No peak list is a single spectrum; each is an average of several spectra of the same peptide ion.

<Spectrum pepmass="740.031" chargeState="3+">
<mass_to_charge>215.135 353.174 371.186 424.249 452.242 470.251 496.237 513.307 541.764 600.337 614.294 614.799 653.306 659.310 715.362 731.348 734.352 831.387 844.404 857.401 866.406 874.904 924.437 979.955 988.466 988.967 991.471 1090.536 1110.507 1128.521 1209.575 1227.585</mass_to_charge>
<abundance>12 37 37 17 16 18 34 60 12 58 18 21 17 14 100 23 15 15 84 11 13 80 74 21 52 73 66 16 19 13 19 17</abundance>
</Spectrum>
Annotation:
| m/z | ion |
|---|---|
| 715.362 | y7 |
| 844.404 | y8 |
| 874.904 | y16^2+ |
| 924.437 | y17^2+ |
| 988.967 | y18^2+ M+1 |
| 991.471 | y9 |
| 513.307 | y5 |
| 600.337 | y6 |
| 988.466 | y18^2+ |
| 371.186 | b3 |
| 353.174 | b3-18 |
| 496.237 | y9^2+ |
| 731.348 | y13^2+ |
| 614.799 | b11^2+ M+1 |
| 979.955 | y18-17^2+ |
| 1209.575 | b11-18 |
| 1110.507 | b10-18 |
| 470.251 | b4 |
| 614.294 | b11^2+ |
| 1227.585 | b11 |
| 452.242 | b4-18 |
| 1090.536 | y10 |
| 734.352 | precursor-17^3+ |
| 831.387 | y15^2+ |
| 659.310 | y18^3+ |
| 1128.521 | b10 |
| 215.135 | a2 |
Best hit: ELQVSAEHSFVFEDSPAGIR
Estimated confidence: very strong, 99%
Lower-ranked matches: nothing close
Calculated monoisotopic mass: 2217.0702 Da
Bond coverage: 11 of 19
Stretches of unproven order: E1-L2, A6-E7, H8-F10, P16-R20

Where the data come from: The material is from Zea mays. Fragmentation mode: CID.